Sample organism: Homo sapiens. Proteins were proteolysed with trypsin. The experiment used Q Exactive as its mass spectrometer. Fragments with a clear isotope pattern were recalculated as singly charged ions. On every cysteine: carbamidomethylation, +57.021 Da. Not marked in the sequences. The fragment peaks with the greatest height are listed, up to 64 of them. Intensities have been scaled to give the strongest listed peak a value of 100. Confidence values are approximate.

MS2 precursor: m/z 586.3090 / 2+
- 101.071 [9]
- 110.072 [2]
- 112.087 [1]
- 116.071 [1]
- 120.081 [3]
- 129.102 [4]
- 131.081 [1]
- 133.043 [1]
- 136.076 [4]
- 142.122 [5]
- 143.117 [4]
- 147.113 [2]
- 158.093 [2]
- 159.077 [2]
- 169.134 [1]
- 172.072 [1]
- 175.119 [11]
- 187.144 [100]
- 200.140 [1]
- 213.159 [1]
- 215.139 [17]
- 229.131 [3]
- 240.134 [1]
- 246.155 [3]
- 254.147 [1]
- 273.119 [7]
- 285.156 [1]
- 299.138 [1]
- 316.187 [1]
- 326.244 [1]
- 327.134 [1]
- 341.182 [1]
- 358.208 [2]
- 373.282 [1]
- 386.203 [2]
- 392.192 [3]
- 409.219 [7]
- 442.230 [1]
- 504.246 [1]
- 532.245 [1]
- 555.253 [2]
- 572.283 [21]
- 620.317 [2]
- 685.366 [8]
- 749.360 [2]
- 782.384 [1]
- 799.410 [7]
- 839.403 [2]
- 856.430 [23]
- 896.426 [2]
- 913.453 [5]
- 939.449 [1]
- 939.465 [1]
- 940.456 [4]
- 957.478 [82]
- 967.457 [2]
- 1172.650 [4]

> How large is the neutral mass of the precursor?
Take the m/z, subtract 1.00728, multiply what remains by 2, and you get 1170.603 Da.

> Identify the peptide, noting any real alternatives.
TITGNIYYAR
ID confidence: high, 99%

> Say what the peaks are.
a2+: 187.144
y8+: 957.478
y7+: 856.430
y4+: 572.283
b2+: 215.139
y1+: 175.119
y5+: 685.366
y6+: 799.410
TGN internal: 273.119
y3+: 409.219
imm(Y): 136.076
y8-NH3+: 940.456
y2+: 246.155
y3-NH3+: 392.192
y2-NH3+: 229.131
ITGN internal: 386.203
TG internal: 159.077
y7-NH3+: 839.403
y4-NH3+: 555.253
y1-NH3+: 158.093
y6-NH3+: 782.384
GN internal: 172.072
TG-CO internal: 131.081
b3+: 316.187
YY-CO internal: 299.138
y8-H2O+: 939.465
imm(R-NH3): 112.087
GNI internal: 285.156
YY internal: 327.134

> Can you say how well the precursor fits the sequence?
The expected m/z is 586.3089, making the error +0.1 ppm.